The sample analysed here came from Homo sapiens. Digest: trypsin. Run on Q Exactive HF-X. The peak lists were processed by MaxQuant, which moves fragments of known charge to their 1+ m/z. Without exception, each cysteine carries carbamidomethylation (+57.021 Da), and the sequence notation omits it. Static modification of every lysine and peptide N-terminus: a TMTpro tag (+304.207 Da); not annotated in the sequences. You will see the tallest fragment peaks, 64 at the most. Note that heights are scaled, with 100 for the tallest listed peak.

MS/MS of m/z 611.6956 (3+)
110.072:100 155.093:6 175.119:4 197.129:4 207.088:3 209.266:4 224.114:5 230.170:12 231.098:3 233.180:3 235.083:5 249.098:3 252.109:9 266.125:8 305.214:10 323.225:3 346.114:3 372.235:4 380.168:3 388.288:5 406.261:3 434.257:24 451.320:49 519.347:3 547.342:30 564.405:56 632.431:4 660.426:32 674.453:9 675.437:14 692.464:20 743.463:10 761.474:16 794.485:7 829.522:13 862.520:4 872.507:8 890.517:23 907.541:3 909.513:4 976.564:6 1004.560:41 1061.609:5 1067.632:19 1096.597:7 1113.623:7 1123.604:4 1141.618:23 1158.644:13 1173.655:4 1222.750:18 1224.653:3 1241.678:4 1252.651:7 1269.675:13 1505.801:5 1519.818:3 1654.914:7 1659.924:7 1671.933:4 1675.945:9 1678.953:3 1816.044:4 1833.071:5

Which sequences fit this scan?
ELLTENHQLK
Posterior probability: 99%

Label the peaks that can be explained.
110.072	imm. H
564.405	y(2)
451.320	y(1)
1004.560	b(6)
660.426	b(3)
547.342	b(2)
434.257	b(1)
890.517	b(5)
1141.618	b(7)
692.464	y(3)
761.474	b(4)
675.437	y(3)-NH3
1269.675	b(8)
829.522	y(4)
305.214	cleaved tag
743.463	b(4)-H2O
252.109	internal NH
674.453	y(3)-H2O
872.507	b(5)-H2O
266.125	internal HQ
1252.651	b(8)-NH3
1113.623	a(7)
976.564	a(6)
1833.071	precursor
224.114	internal NH-CO
1173.655	y(7)
1123.604	b(7)-H2O
862.520	a(5)
1241.678	a(8)
632.431	a(3)
519.347	a(2)
231.098	internal TE
380.168	internal NHQ
406.261	a(1)

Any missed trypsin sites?
None were missed.

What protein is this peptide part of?
Optineurin (OPTN, Q96CV9), residues 46 to 55.